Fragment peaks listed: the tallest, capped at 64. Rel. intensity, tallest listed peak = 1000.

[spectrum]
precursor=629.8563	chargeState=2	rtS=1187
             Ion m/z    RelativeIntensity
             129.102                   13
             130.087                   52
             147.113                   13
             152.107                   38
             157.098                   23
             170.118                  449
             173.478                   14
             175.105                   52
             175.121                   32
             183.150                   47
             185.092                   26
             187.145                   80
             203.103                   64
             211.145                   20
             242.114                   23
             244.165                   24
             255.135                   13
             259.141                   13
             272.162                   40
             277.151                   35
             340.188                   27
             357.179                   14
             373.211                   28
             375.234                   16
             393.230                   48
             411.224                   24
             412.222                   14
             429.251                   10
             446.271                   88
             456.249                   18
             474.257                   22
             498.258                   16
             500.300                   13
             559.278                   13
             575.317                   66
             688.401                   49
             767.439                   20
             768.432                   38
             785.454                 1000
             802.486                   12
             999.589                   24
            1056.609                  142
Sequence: TTGK(+86.04)PIEASIR [fairly confident, 90%]
Molecular formula: C54H95N15O19 | Theoretical neutral mass: 1257.6929 Da | Matched intensity: 71% | Backbone bonds with an ion: 8 of 10 | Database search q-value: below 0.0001 | Measured neutral mass: 1257.698 Da
Annotation:
y1	175.12
y3	375.23
y4	446.27
y5	575.32
y6	688.40
y7	785.45
y7²⁺	393.23
y8	999.59
y8²⁺	500.30
y9	1056.61
b2	203.10
b4	474.26
y4-NH3	429.25
y7-H2O	767.44
y7-NH3	768.43
b2-H2O	185.09
b3-H2O	242.11
b4-H2O	456.25
b5-H2O²⁺	277.15
int(PI-CO)	183.15
int(PI)	211.15
int(GK(+86.04)-CO)	244.17
int(GK(+86.04))	272.16
int(PIE)	340.19
int(TGK(+86.04))	373.21
int(PIEA)	411.22
int(PIEAS)	498.26

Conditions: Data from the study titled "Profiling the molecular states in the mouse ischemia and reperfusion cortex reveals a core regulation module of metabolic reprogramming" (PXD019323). Sample from Mus musculus. Cleaved with trypsin. Peptides were fragmented with HCD and the spectra were recorded on Q Exactive Plus.